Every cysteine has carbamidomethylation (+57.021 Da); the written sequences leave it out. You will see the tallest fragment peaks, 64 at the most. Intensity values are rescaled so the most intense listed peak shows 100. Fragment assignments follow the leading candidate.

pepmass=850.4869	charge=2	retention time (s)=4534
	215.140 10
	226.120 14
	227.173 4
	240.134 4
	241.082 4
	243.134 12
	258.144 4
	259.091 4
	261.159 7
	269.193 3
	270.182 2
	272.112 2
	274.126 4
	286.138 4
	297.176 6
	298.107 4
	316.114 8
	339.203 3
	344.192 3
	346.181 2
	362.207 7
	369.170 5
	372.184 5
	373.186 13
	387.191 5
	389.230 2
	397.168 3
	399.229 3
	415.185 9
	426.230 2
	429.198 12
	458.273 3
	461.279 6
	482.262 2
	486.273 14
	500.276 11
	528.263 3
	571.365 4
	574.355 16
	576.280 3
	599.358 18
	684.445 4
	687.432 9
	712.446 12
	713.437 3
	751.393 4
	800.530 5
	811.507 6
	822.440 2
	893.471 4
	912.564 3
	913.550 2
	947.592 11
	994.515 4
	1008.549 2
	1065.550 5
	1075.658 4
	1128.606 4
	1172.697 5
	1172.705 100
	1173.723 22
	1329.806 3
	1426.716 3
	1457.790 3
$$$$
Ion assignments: 215.140 (a2), 226.120 (int PQ), 240.134 (int VTG-H2O), 241.082 (int EE-H2O), 243.134 (b2), 258.144 (int VTG), 259.091 (int EE), 261.159 (y3), 286.138 (int EGV), 316.114 (int EEG), 344.192 (y4-H2O), 362.207 (y4), 372.184 (b3), 373.186 (int PQF), 415.185 (int EEGV), 429.198 (b4), 461.279 (y5), 486.273 (int PQFL), 500.276 (a5), 528.263 (b5), 574.355 (y6), 599.358 (int PQFLI), 687.432 (y7), 800.530 (y8), 947.592 (y9), 1075.658 (y10), 1172.705 (y11)
Top candidate: IEEGVPQFLILVTGGK
Match probability: 0.99
Other contenders: none in contention
Formula: C79H130N18O23; Error: +2.1 ppm; Matched intensity: 68%; Cleavages seen: 12 of 15; Observed mass: 1698.959 Da

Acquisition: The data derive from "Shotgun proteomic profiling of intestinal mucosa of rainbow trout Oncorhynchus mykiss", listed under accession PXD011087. Species sampled: Oncorhynchus mykiss. Experimental condition: material: posterior intestinal mucosa; treatment: mock exposure (sterile tryptic soya broth); time: 3 days post exposure; extract: FASP tryptic digest. Proteins were subjected to digestion with trypsin. The peptides were measured on TripleTOF 5600.